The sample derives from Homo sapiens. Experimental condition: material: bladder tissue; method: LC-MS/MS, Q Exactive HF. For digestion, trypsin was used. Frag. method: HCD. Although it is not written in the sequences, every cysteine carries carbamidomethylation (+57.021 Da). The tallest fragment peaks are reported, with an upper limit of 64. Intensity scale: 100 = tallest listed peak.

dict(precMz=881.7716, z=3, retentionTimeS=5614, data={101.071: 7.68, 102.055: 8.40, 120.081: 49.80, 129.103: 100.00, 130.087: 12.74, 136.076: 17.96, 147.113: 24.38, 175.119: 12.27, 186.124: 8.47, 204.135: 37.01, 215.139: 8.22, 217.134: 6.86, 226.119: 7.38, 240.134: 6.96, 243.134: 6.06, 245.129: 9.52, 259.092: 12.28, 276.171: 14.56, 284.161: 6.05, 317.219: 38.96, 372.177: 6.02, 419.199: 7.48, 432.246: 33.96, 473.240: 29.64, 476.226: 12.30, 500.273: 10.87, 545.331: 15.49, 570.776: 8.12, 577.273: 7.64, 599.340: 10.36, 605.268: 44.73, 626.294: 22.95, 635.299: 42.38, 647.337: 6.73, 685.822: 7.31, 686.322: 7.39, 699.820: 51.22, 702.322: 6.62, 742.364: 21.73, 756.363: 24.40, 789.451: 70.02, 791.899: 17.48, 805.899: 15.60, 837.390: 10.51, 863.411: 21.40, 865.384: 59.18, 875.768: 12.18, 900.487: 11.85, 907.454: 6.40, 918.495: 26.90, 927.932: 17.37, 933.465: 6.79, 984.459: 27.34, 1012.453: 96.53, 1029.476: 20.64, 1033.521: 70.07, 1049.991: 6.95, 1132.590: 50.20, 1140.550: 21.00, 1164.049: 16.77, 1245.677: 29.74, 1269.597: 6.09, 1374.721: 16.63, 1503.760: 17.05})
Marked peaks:
- 147.113: y1
- 204.135: y2
- 317.219: y3
- 432.246: y4
- 545.331: y5
- 789.451: y7
- 918.495: y8
- 1033.521: y9
- 1132.590: y10
- 1245.677: y11
- 1374.721: y12
- 1503.760: y13
- 476.226: b4
- 605.268: b5
- 702.322: b6
- 865.384: b7
- 1012.453: b8
- 1140.550: b9
- 570.776: b9²⁺
- 1269.597: b10
- 635.299: b10²⁺
- 699.820: b11²⁺
- 756.363: b12²⁺
- 805.899: b13²⁺
- 863.411: b14²⁺
- 927.932: b15²⁺
- 1049.991: b17²⁺
- 1164.049: b19²⁺
- 129.103: y1-H2O
- 130.087: y1-NH3
- 186.124: y2-H2O
- 900.487: y8-H2O
- 626.294: b10-H2O²⁺
- 577.273: a5
- 837.390: a7
- 984.459: a8
- 875.768: precursor-H2O³⁺
- 215.139: internal EL-CO
- 217.134: internal PF-CO
- 243.134: internal EL
- 245.129: internal PF
- 259.092: internal EE
- 276.171: internal FK
- 372.177: internal EEL
- 473.240: internal PFLD
- 500.273: internal KEEL
- 102.055: imm E
- 120.081: imm F
- 136.076: imm Y
Matches: {"GFRDEPYFKEELVDEPFLDLGK": "99%"}
Bonds covered: 17 of 21
Source protein: InaD-like protein (PATJ, Q8NI35)
Protein positions: 814-835
Organism: Homo sapiens
Precursor neutral mass: 2642.293 Da
Residues the ladder does not order: G1-D4, P16-F17